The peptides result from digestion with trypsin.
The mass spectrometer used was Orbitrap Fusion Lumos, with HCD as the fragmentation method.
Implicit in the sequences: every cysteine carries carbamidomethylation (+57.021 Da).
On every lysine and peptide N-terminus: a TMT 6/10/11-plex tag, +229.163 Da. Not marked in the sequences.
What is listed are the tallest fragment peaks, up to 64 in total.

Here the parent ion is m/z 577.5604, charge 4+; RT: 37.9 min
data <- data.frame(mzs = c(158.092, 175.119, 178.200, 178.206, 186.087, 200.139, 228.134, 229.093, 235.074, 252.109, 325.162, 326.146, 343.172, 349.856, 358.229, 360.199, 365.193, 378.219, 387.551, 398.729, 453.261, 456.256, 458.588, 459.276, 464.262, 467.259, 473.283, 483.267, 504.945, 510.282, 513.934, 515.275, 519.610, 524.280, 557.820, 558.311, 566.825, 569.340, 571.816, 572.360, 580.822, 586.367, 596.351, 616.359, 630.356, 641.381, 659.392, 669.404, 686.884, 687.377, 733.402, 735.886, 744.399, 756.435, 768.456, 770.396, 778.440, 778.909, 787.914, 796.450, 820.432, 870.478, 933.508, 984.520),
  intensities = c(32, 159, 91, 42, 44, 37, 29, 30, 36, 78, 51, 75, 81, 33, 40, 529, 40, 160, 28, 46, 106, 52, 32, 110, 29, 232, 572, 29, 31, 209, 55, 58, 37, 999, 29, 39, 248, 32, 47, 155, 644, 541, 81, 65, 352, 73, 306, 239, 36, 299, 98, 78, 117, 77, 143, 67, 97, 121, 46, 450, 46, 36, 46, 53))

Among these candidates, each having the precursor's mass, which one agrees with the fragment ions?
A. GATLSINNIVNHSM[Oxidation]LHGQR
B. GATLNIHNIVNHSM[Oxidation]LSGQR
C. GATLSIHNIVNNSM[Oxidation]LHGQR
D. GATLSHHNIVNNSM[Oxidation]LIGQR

D, which is GATLSHHNIVNNSM[Oxidation]LIGQR. Looking at matched b and y ions, we get 6 for A, 5 for B, 6 for C and 23 for D.

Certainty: near certain, 99%
Ion assignments:
524.28  b8 2+
580.82  b9 2+
473.28  y4
586.37  y5
360.20  y3
796.45  b6
630.36  b10 2+
659.39  b5
687.38  b11 2+
669.40  y6-CH4SO
467.26  b7 2+
175.12  y1
572.36  b4
768.46  a6
778.91  b13-H2O 2+
744.40  b12 2+
459.28  b3
733.40  y6
778.44  b6-H2O
343.17  y3-NH3
735.89  b12-NH3 2+
252.11  internal HN
756.44  y7-CH4SO
641.38  b5-H2O
515.28  b8-H2O 2+
984.52  y9-CH4SO
456.26  y4-NH3
571.82  b9-H2O 2+
787.91  b13 2+
933.51  b7
398.73  b6 2+
820.43  y7
186.09  internal GQ
365.19  internal HNI
358.23  b2
200.14  internal NI-CO
235.07  internal SM[Oxidation]
870.48  y8-CH4SO
349.86  b8 3+
569.34  y5-NH3
458.59  b11 3+
158.09  y1-NH3
229.09  internal NN
228.13  internal NI
464.26  internal HNIV
387.55  b9 3+